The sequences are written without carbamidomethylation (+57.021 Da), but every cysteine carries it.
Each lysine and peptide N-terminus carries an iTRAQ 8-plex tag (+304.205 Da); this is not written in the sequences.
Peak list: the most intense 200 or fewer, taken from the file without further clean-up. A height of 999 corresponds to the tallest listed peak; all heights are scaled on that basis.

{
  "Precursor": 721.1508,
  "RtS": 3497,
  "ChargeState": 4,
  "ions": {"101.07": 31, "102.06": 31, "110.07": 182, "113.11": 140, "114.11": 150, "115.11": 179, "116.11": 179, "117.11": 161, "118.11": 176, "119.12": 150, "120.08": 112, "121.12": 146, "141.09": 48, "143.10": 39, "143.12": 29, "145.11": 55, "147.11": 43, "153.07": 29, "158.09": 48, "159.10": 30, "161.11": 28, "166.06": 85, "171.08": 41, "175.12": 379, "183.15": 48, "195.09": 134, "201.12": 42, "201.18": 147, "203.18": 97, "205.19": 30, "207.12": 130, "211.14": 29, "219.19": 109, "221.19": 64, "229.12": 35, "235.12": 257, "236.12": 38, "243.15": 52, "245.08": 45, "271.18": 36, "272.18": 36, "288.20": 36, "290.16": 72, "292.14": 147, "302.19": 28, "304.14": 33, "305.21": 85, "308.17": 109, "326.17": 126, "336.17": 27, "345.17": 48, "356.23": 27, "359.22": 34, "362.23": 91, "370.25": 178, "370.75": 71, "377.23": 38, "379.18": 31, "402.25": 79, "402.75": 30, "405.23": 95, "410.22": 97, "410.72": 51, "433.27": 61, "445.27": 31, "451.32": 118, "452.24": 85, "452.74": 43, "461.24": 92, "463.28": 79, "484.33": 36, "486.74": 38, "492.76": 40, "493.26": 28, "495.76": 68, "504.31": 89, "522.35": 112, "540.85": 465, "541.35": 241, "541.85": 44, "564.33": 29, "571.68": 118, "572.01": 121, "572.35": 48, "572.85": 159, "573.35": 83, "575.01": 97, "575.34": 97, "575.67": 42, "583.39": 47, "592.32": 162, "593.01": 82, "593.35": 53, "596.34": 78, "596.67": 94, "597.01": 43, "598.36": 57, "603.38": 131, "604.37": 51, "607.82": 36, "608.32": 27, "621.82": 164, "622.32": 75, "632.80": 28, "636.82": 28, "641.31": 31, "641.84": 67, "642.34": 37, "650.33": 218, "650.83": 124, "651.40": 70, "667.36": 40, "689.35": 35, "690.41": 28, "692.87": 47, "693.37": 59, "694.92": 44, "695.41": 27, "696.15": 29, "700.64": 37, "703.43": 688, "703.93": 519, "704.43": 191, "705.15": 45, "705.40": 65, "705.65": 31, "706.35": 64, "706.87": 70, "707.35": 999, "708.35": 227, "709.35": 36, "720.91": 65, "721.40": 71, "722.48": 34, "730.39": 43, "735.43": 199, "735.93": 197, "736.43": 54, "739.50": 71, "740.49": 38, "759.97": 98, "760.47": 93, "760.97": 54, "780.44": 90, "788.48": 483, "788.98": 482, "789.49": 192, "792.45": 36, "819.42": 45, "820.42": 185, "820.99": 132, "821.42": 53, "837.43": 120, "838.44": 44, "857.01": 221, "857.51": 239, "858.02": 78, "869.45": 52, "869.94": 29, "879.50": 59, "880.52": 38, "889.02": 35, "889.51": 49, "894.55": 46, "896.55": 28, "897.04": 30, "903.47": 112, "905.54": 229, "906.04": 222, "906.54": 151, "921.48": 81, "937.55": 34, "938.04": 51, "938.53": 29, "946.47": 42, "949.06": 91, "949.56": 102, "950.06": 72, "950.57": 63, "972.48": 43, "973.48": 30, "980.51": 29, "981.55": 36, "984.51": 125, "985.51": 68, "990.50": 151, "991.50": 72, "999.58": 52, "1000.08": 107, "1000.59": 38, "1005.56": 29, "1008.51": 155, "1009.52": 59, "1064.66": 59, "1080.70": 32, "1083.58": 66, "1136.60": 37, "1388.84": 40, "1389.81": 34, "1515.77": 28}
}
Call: GTEDITSPHGIPLDLLDRVM[Oxidation]IIR 99%
Modified residues: oxidation on M20; Calculated monoisotopic mass: 2880.5686 Da; Bond coverage: 15 of 22; Protein: RuvB-like 1 (Ruvbl1, P60123); Residues: 340-362; Order not shown by the fragments: P12-D14, L15-D17, R18-I21
Assigned peaks: imm(E) = 102.06, imm(H) = 110.07, tag reporter = 113.11, tag reporter = 114.11, tag reporter = 115.11, tag reporter = 116.11, tag reporter = 117.11, tag reporter = 118.11, tag reporter = 119.12, tag reporter = 121.12, y1-17 = 158.09, y1 = 175.12, y2-17 = 271.18, y2 = 288.20, int. PHG = 292.14, tag ion = 305.21, int. HGI = 308.17, int. PLD = 326.17, b1 = 362.23, y6-64(2+) = 370.25, y6-64(2+) 13C = 370.75, int. SPHG = 379.18, y6(2+) = 402.25, y6(2+) 13C = 402.75, int. PHGI = 405.23, b2-18 = 445.27, b2 = 463.28, y4-64 = 484.33, y9-64(2+) = 540.85, y9-64(2+) 13C = 541.35, y9-64(2+) 13C2 = 541.85, a3 = 564.33, y9(2+) = 572.85, y9(2+) 13C = 573.35, y5-64 = 583.39, b3 = 592.32, y15(3+) = 593.01, y15(3+) 13C = 593.35, b9(2+) = 621.82, b9(2+) 13C = 622.32, b10-18(2+) = 641.31, b10(2+) = 650.33, b10(2+) 13C = 650.83, int. PLDLLD = 667.36, b4-18 = 689.35, y12-64(2+) = 703.43, y12-64(2+) 13C = 703.93, y12-64(2+) 13C2 = 704.43, precursor-64(4+) = 705.15, precursor-64(4+) 13C = 705.40, precursor-64(4+) 13C2 = 705.65, b11(2+) = 706.87, b4 = 707.35, b4 13C = 708.35, b4 13C2 = 709.35, y12(2+) = 735.43, y12(2+) 13C = 735.93, y12(2+) 13C2 = 736.43, y6-64 = 739.50, y6-64 13C = 740.49, a5 = 792.45, b5 = 820.42, b5 13C = 821.42, y15-64(2+) = 857.01, y15-64(2+) 13C = 857.51, y15-64(2+) 13C2 = 858.02, b14(2+) = 869.45, b14(2+) 13C = 869.94, y15(2+) = 889.02, y15(2+) 13C = 889.51, b6-18 = 903.47, y16-64(2+) = 905.54, y16-64(2+) 13C = 906.04, y16-64(2+) 13C2 = 906.54, b6 = 921.48, y16(2+) = 937.55, y16(2+) 13C = 938.04, y16(2+) 13C2 = 938.53, a7 = 980.51, b7-18 = 990.50, b7-18 13C = 991.50, b7 = 1008.51, b7 13C = 1009.52, y9-64 = 1080.70

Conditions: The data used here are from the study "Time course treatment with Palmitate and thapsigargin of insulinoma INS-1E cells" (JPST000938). Source species: Rattus rattus. The sample: material: INS-1E insulinoma cells; strain: INS-1E. Proteolysis: trypsin. The mass spectrometer used was LTQ Orbitrap Velos, with HCD as the fragmentation method.